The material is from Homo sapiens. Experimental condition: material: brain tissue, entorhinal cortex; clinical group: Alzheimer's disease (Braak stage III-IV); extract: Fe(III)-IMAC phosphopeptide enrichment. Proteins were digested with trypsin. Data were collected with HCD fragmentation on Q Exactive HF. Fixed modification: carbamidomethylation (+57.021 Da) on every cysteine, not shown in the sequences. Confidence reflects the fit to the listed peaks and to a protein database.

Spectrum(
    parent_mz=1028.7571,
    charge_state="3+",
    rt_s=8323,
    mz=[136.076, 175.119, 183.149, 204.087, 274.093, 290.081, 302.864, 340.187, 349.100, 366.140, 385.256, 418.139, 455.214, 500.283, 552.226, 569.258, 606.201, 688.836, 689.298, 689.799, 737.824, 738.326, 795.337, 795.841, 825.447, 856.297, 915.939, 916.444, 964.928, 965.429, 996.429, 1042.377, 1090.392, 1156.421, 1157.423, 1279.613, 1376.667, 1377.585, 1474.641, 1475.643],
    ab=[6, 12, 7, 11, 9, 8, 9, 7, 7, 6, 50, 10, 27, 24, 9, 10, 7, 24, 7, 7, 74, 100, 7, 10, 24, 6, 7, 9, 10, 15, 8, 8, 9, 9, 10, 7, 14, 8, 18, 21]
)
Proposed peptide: GMCEQSYWNPLEDPPCQS(ph)PLDDPLR
Chance of being right: 99%
Alternatives: none found
Modifications: phosphorylation on S18 | Mass error: -0.2 ppm | Cleavages seen: 12 of 24 | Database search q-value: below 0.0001 | Protein: Tetratricopeptide repeat protein 7B (TTC7B, Q86TV6) | Residues: 272-296 | Precursor neutral mass: 3083.249 Da
What each peak is:
mz,ion
136.076,Imm-Y
175.119,y1
290.081,int(CE)
340.187,int(PLE)
349.100,b3
385.256,y3
418.139,int(CEQ)
455.214,int(PLED)
500.283,y4
606.201,b5
688.836,y12-H3PO4 2+
689.298,y11 2+
689.799,y11 2+ iso1
737.824,y12 2+
738.326,y12 2+ iso1
795.337,y13 2+
795.841,y13 2+ iso1
825.447,y7
856.297,b7
915.939,y16-H3PO4 2+
916.444,y16-H3PO4 2+ iso1
964.928,y16 2+
965.429,y16 2+ iso1
1042.377,b8
1156.421,b9
1157.423,b9 iso1
1279.613,y11-H3PO4
1376.667,y12-H3PO4
1377.585,y11
1474.641,y12
1475.643,y12 iso1